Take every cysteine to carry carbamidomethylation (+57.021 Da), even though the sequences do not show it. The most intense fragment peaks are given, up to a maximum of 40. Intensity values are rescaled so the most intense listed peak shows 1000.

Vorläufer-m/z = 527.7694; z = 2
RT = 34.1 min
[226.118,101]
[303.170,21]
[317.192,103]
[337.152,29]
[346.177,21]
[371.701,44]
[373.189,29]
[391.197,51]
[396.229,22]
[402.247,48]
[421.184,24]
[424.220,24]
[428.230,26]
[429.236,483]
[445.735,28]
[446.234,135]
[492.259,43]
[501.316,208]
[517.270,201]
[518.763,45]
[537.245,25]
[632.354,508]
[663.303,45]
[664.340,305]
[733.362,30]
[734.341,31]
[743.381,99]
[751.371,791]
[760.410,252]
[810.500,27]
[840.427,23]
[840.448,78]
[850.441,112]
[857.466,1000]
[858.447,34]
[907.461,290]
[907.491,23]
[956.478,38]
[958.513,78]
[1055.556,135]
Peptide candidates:
1. FGVSFAEAAR: almost certain
PTMs: none
Elemental formula: C48H71N13O14
Monoisotopic mass: 1053.5243 Da
Precursor error: -0.1 ppm
Bond coverage: 7 of 9
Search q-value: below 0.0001
Taxon: Caulobacter vibrioides
Assigned peaks: 317.192 = y3, 373.189 = b4-H2O, 391.197 = b4, 446.234 = y4, 517.270 = y5, 518.763 = parent-H2O++, 664.340 = y6, 733.362 = y7-H2O, 734.341 = y7-NH3, 751.371 = y7, 850.441 = y8, 907.461 = y9

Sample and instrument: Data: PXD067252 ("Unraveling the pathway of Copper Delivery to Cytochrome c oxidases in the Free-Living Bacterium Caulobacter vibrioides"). The sample was taken from Caulobacter vibrioides NA1000. Conditions of this sample: strain: NA1000; material: whole cells. Proteolysis was carried out with trypsin. The measurements were made on timsTOF Pro.